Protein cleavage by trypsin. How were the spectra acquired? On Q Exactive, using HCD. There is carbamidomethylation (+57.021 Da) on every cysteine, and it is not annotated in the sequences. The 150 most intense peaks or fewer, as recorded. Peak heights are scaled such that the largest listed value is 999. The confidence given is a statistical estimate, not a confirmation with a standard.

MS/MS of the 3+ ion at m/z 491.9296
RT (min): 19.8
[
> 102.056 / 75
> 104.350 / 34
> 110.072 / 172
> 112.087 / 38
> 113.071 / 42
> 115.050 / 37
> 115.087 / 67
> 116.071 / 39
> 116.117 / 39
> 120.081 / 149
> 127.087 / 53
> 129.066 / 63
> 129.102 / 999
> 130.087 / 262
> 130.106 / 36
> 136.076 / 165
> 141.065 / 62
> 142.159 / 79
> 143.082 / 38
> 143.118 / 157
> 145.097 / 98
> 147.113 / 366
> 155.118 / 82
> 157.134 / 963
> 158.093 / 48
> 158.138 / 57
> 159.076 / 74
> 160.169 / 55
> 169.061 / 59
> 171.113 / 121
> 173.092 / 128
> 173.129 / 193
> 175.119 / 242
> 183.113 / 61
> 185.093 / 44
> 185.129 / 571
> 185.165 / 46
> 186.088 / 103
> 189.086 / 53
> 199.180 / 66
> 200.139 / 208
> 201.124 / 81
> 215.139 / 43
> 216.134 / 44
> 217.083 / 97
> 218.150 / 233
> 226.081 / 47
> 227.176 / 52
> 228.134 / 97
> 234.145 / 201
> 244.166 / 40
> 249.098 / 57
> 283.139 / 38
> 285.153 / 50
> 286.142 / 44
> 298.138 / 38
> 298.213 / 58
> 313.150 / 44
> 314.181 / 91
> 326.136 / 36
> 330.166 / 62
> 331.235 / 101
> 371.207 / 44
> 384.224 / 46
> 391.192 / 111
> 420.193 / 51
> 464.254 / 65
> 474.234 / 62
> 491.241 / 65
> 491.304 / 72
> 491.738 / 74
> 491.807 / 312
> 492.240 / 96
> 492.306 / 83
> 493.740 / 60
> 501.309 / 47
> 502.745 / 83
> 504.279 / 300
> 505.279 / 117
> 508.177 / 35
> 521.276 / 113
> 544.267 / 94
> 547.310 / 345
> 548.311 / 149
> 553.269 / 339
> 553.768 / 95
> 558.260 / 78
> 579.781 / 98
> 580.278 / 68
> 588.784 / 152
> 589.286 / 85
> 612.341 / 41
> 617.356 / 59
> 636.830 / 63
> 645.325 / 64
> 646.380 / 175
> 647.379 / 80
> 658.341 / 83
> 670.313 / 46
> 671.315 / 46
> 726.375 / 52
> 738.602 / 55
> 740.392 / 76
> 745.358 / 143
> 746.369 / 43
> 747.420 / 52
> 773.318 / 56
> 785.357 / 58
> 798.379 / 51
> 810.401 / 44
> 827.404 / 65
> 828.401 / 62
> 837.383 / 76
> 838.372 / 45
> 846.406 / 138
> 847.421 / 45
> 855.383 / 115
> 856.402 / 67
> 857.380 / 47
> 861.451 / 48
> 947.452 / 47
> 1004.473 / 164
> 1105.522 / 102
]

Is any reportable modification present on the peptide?
The answer is no.

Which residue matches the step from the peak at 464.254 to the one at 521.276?
Gap: 57.022 | Match: glycine (G) | Residue mass: 57.021

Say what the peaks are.
147.113 -> y1 +K, 234.145 -> y2 +S, 464.254 -> y4 +MV, 521.276 -> y5 +G, 745.358 -> y7 +SH, 846.406 -> y8 +T, 947.452 -> y9 +T, 474.234 -> y9(2+), 1004.473 -> y10 +G, 502.745 -> y10(2+), 1105.522 -> y11 +T, 553.269 -> y11(2+), 588.784 -> y12(2+) +A, 645.325 -> y13(2+) +I, 185.129 -> b2 +AL, 298.213 -> b3 +I, 129.102 -> y1-H2O, 130.087 -> y1-NH3, 216.134 -> y2-H2O, 493.740 -> y10-H2O(2+), 544.267 -> y11-H2O(2+), 579.781 -> y12-H2O(2+), 157.134 -> a2, 110.072 -> Imm-H, 130.106 -> y1-H2O+i, 158.138 -> a2+i, 553.768 -> y11(2+)+i, 580.278 -> y12-H2O(2+)+i, 589.286 -> y12(2+)+i

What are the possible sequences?
ALIATGTTSHGMVSK, probability 0.99

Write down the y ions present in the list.
y1, y2, y4, y5, y7, y8, y9, y10, y11, y12 and y13.